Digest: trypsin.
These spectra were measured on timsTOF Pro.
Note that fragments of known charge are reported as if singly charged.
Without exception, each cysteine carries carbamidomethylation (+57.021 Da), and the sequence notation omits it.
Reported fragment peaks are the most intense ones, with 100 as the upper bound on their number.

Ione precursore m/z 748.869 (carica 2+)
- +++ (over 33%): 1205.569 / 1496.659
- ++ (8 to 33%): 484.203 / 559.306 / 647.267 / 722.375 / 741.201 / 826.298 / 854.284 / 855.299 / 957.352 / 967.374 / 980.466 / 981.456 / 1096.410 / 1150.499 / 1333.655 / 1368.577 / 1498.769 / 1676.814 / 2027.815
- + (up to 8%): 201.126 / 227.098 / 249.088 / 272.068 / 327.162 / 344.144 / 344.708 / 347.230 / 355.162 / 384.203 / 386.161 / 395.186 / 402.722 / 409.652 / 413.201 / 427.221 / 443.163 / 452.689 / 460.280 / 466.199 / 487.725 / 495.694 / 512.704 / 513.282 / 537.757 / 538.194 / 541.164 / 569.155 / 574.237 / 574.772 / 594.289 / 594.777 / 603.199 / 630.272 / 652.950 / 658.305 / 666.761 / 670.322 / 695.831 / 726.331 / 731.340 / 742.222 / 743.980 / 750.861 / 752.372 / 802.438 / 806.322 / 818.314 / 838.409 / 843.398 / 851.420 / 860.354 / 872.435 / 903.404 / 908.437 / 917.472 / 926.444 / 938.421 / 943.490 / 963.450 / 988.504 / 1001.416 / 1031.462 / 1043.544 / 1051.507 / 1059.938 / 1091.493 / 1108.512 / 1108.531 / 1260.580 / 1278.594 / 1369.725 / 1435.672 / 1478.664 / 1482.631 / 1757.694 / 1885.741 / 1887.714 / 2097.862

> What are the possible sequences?
YKPQEEYPDLSK
Match probability: 99%

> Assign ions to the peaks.
  347.230 y3 +LSK
  559.306 y5 +PD
  722.375 y6 +Y
  851.420 y7 +E
  980.466 y8 +E
  1108.512 y9 +Q
  1205.569 y10 +P
  1333.655 y11 +K
  938.421 b7
  1150.499 b9 +PD
  963.450 y8-NH3
  1091.493 y9-NH3
  594.289 y10-H2O++
  594.777 y10-NH3++
  355.162 internal PQE
  413.201 internal PDLS
  484.203 internal PQEE
  647.267 internal PQEEY

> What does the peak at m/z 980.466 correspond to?
The identity of the m/z 980.466 peak is y8: the last 8 residues (EEYPDLSK), charge 1+.

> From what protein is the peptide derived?
Creatine kinase M-type (Ckm, P07310), residues 14 to 25.

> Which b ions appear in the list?
b7 and b9.